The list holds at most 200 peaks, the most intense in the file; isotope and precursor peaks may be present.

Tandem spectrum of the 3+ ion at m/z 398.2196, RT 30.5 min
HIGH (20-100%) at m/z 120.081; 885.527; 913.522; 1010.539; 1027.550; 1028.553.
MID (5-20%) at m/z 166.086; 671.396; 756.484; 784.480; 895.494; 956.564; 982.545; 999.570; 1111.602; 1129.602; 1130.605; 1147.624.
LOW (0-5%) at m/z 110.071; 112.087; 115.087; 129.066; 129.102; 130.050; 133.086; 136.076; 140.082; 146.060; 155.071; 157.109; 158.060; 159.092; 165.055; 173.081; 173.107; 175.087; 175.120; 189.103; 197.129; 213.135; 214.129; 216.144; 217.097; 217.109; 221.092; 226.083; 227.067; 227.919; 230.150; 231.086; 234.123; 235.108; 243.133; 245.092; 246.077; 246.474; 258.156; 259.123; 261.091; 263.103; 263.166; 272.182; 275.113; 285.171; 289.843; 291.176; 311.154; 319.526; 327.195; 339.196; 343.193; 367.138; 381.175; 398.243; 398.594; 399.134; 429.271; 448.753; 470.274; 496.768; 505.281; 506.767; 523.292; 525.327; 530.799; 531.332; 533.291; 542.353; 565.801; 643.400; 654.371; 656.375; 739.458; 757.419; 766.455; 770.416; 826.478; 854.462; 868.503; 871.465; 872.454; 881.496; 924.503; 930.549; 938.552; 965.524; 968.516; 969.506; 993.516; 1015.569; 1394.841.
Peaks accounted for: immonium R-NH3 (112.087), immonium F (120.081), y1+ (166.086), internal-TK (230.150), internal-EL (243.133), b2+ (258.156), y2-NH3+ (263.103), b4-NH3++ (263.166), b5-H2O++ (327.195), b7-NH3++ (448.753), b8-H2O++ (505.281), b4-NH3+ (525.327), b4+ (542.353), a5+ (643.400), b5-NH3+ (654.371), b5+ (671.396), a6+ (756.484), b6+ (784.480), a7+ (885.527), b7+ (913.522), b8-NH3+ (1010.539)
Matches:
- RTKRELENF, probability 99%
Mods: none | Calculated mass: 1191.6360 Da | Precursor mass error: +0.8 ppm | Explained intensity: 37% | Bonds covered: 6 of 8 | Organism: Homo sapiens | Observed mass: 1191.637 Da | Residues the ladder does not order: R1-T2, K3-R4

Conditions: Sample organism: Homo sapiens. The sample: material: primary tumor tissue (colon); clinical group: colorectal adenocarcinoma; extract: HLA class I peptides (W6/32 immunoprecipitation). Protease: none. Mass spectrometer: Orbitrap Ascend.